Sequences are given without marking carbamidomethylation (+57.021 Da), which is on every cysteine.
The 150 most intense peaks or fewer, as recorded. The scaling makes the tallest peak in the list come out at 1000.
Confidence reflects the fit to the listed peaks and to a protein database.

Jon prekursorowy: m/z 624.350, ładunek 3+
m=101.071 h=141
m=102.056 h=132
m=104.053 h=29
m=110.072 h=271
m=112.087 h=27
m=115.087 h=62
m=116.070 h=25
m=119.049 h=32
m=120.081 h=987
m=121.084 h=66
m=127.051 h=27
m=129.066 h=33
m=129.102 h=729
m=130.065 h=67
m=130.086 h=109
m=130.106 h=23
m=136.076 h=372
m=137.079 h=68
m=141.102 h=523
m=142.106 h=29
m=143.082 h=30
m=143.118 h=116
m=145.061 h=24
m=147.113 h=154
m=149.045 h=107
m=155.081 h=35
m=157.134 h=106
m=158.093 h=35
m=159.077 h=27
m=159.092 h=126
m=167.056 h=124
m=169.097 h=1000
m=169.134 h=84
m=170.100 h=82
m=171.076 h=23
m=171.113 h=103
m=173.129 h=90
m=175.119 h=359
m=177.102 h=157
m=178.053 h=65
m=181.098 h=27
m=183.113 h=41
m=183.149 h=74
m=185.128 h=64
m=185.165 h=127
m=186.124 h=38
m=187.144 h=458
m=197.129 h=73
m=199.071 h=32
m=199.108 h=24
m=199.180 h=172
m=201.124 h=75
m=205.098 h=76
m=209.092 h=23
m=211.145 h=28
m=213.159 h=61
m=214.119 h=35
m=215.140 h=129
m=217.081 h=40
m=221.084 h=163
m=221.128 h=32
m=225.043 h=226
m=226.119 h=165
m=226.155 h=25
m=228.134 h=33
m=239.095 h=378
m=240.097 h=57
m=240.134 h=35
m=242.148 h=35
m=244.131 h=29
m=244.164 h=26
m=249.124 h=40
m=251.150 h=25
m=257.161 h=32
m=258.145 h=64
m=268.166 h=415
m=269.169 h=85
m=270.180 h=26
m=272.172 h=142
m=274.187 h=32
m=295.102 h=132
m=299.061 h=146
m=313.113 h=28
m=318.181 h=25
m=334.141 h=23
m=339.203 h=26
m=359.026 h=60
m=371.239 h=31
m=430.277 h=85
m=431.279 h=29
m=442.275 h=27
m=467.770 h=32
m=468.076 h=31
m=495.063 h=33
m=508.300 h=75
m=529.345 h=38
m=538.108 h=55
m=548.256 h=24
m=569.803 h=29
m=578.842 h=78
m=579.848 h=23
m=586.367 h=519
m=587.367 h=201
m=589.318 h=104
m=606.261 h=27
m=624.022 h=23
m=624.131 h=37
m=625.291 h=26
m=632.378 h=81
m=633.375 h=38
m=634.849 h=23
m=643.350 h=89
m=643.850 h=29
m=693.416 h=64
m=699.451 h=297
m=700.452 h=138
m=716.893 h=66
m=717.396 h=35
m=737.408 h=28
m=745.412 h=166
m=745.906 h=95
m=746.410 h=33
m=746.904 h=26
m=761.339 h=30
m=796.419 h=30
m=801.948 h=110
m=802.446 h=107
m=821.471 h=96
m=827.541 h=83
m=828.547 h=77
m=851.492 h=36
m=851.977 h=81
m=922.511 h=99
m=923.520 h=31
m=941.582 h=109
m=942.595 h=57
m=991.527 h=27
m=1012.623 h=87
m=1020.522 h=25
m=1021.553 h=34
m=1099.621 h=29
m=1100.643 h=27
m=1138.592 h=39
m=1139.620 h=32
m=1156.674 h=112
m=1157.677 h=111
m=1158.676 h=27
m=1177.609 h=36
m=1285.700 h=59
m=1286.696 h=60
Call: PAVLGFEGSANKIGVGVVR isolated at M+1 (highly likely)
Modifications: none; Formula: C84H140N24O24; Explained intensity: 48%; Bonds covered: 14 of 18; Taxon: Homo sapiens; Observed mass: 1870.028 Da (M+1 peak); Order not fixed by the main ion series: P1-A2, F6-E7, G8-S9, G16-V17
Matched peaks: 175.12 y1+ | 274.19 y2+ | 430.28 y4+ | 529.35 y5+ | 586.37 y6+ | 699.45 y7+ | 827.54 y8+ | 941.58 y9+ | 1012.62 y10+ | 1156.67 y12+ | 578.84 y12++ | 716.89 y14++ | 745.41 y15++ | 801.95 y16++ | 851.49 y17++ | 169.10 b2+ | 268.17 b3+ | 158.09 y1-NH3+ | 257.16 y2-NH3+ | 634.85 y13-NH3++ | 141.10 a2+ | 624.02 precursor+++ | 127.05 internal GS-H2O | 143.12 internal AV-CO | 145.06 internal GS | 159.08 internal SA | 171.11 internal AV | 177.10 internal GF-CO | 185.17 internal VL-CO | 205.10 internal GF | 213.16 internal VL | 214.12 internal GVG | 270.18 internal VLG | 318.18 internal LGF | 334.14 internal GFE | 102.06 imm(E) | 112.09 imm(R-NH3) | 120.08 imm(F) | 121.08 imm(F) isotope | 142.11 a2+ isotope | 170.10 b2+ isotope | 269.17 b3+ isotope | 431.28 y4+ isotope | 587.37 y6+ isotope | 700.45 y7+ isotope | 717.40 y14++ isotope | 802.45 y16++ isotope | 828.55 y8+ isotope | 1157.68 y12+ isotope | 1158.68 y12+ 2nd isotope

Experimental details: Material from Homo sapiens was analysed. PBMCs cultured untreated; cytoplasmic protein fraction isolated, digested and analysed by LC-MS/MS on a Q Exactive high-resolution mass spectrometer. Sample details: material: peripheral blood mononuclear cells; treatment: untreated control; extract: cytoplasmic proteins; method: LC-MS/MS, Q Exactive. For digestion, trypsin was used. Method used for fragmentation: HCD.